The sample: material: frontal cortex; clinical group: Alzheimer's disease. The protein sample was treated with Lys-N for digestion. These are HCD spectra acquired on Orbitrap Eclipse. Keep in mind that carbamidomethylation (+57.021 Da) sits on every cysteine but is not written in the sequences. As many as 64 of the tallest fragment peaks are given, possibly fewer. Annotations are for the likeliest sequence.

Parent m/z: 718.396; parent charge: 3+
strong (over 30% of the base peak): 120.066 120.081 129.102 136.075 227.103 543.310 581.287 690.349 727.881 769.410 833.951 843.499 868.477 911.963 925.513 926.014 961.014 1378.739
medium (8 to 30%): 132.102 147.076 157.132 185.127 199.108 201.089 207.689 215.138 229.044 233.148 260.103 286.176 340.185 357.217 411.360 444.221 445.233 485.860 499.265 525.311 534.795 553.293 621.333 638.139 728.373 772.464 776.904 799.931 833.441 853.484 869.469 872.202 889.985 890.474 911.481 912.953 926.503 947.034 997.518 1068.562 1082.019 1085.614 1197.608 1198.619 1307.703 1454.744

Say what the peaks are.
m/z 120.066: y1 +T
m/z 233.148: y2 +L
m/z 772.464: y7
m/z 843.499: y8 +A
m/z 1085.614: y10 +EL
m/z 543.310: b5
m/z 769.410: b7 +PE
m/z 868.477: b8 +V
m/z 997.518: b9 +E
m/z 499.265: b9++
m/z 1068.562: b10 +A
m/z 1197.608: b11 +E
m/z 833.441: b15++
m/z 889.985: b16++ +I
m/z 925.513: b17++ +A
m/z 961.014: b18++ +A
m/z 215.138: y2-H2O
m/z 286.176: y3-H2O
m/z 357.217: y4-H2O
m/z 853.484: y16-H2O++
m/z 525.311: b5-H2O
m/z 340.185: LPE internal
m/z 926.014: b17++ M+1
m/z 1198.619: b11 M+1

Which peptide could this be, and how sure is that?
KAETLPEVEAELAQRIAALT (confidence 0.99)

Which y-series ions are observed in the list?
y1, y2, y7, y8 and y10.

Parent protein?
Liprin-alpha-4 (PPFIA4, O75335), residues 360 to 379; the same sequence is also encoded elsewhere (other genes: 1).